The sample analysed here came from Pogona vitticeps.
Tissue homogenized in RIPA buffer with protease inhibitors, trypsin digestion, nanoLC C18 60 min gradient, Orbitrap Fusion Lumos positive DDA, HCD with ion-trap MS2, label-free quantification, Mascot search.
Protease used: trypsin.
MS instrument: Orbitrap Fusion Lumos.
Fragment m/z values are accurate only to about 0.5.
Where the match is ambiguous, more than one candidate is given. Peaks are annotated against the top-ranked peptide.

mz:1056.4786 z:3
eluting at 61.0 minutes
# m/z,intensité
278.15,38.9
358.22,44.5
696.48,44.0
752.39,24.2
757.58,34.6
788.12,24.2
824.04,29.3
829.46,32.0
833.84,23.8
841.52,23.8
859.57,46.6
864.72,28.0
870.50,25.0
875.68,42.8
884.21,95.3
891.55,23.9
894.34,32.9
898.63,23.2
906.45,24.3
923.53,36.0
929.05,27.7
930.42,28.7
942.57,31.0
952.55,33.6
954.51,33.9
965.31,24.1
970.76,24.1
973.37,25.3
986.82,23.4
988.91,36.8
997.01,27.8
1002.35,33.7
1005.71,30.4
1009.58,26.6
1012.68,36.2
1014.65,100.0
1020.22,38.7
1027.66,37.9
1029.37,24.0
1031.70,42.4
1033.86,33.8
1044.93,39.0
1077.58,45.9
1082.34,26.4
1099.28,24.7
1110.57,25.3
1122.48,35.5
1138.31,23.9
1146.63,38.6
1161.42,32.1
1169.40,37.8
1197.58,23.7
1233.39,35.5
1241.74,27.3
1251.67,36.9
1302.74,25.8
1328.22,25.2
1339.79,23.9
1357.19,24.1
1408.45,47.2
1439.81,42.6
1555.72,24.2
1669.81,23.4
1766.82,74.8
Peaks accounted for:
358.22,y(3)
696.48,y(6)
859.57,y(7)
1031.70,y(9)
1251.67,y(11)
1439.81,y(13)
1669.81,y(15)
1766.82,y(16)
884.21,y(16)++
965.31,y(17)++
1002.35,y(26)+++
278.15,b(2)
864.72,b(14)++
841.52,y(7)-H2O
Proposed peptide: YNLTLEDYEPYPDDGMGYGDYPKLPNK
ID confidence: strong, 90%
Modifications: none; Theoretical neutral mass: 3166.4117 Da; Share of listed intensity explained: 27%; Cleavages seen: 11 of 26; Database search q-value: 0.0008; Taxon: Pogona vitticeps; Precursor neutral mass: 3166.414 Da